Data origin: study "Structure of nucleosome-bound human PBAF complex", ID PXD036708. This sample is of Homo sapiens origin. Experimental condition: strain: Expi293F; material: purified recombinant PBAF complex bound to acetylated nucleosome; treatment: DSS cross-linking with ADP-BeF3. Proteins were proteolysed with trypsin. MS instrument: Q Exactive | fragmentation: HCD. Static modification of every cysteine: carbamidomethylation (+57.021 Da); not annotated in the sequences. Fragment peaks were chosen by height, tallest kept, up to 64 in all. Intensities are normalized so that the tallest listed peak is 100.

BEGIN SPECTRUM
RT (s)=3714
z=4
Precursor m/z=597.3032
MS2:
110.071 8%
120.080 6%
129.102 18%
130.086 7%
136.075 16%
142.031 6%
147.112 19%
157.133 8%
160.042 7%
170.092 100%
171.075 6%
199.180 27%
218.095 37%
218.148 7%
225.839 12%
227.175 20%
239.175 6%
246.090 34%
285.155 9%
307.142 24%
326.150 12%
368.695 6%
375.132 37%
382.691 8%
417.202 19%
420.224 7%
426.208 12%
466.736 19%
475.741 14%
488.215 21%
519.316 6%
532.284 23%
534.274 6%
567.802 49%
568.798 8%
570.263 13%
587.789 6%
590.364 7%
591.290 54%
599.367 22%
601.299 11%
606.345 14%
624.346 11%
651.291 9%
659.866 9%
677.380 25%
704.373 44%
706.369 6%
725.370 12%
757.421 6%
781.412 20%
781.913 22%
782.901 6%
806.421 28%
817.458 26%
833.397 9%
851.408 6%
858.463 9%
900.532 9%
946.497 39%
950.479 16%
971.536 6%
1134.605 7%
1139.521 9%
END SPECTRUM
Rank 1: RHENNLSVLAISN(+0.98)MEASSTLAK - fairly confident
Modifications: deamidation on N13
Monoisotopic mass: 2385.1958 Da
Source protein: AT-rich interactive domain-containing protein 2 (ARID2, Q68CP9)
Location: 1792-1813
Measured neutral mass: 2385.184 Da
Peaks accounted for: 110.07 imm H; 129.10 y1-H2O; 130.09 y1-NH3; 147.11 y1; 218.15 y2; 326.15 b5++; 382.69 b6++; 417.20 b7-H2O++; 426.21 b7++; 466.74 b8-H2O++; 475.74 b8++; 519.32 y5; 532.28 b9++; 567.80 b10++; 570.26 y11++; 606.35 y6; 624.35 b11++; 651.29 b5; 677.38 y7; 725.37 b13++; 806.42 y8; 833.40 b7-H2O; 851.41 b7; 950.48 b8; 1134.61 b10; 1139.52 y11